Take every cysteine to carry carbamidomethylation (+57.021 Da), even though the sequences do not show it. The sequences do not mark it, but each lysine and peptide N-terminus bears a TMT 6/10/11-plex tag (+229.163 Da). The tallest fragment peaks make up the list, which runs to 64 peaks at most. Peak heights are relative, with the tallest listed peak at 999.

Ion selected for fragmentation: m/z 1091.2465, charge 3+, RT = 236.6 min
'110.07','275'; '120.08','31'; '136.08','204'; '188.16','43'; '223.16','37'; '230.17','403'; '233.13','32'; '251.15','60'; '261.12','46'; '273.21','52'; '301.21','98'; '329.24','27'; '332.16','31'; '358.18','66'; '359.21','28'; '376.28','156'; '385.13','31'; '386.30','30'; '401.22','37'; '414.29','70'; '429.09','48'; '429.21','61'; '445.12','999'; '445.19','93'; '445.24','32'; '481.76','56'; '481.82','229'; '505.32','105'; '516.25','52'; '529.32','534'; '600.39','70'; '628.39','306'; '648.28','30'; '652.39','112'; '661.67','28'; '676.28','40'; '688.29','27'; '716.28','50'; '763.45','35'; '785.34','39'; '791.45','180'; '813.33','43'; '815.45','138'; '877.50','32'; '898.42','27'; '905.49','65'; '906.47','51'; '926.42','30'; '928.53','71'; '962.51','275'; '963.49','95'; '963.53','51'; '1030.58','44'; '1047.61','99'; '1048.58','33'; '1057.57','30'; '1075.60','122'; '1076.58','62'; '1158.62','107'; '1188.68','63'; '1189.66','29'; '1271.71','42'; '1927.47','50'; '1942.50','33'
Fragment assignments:
mz,ion
376.28,y1 +K
505.32,y2 +E
652.39,y3 +F
815.45,y4 +Y
928.53,y5 +L
1057.57,y6 +E
1158.62,y7 +T
1271.71,y8 +L
301.21,b1 +A
414.29,b2 +L
529.32,b3 +D
628.39,b4 +V
791.45,b5 +Y
905.49,b6 +N
962.51,b7 +G
1075.60,b8 +L
1188.68,b9 +L
273.21,a1
386.30,a2
600.39,a4
763.45,a5
877.50,a6
1047.61,a8
223.16,internal-HL-28
233.13,internal-PY-28
251.15,internal-HL
261.12,internal-PY
332.16,internal-PYA
358.18,internal-PPY
385.13,internal-SCH
429.21,internal-PPYA
516.25,internal-PPYAS
676.28,internal-PPYASC
716.28,internal-PYASCH
110.07,imm(H)
120.08,imm(F)
136.08,imm(Y)
230.17,whole tag
Possible sequences:
#1 ALDVYNGLLPPYASCHLTELYFEK | 0.99
Monoisotopic mass: 3270.7041 Da
Error: +4.2 ppm
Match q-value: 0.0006
Source protein: Prostatic acid phosphatase (ACP3, P15309)
Position in protein: 299-322
Observed mass: 3270.718 Da
Specificity: one end was not made by the enzyme
Order taken from the database: P10-H16

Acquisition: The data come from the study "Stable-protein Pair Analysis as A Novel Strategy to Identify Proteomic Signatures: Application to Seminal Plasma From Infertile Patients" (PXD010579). The biological source of the sample is Homo sapiens. Sample details: material: seminal plasma. The protease here was trypsin. Fragmentation by HCD; spectra measured on LTQ Orbitrap Velos.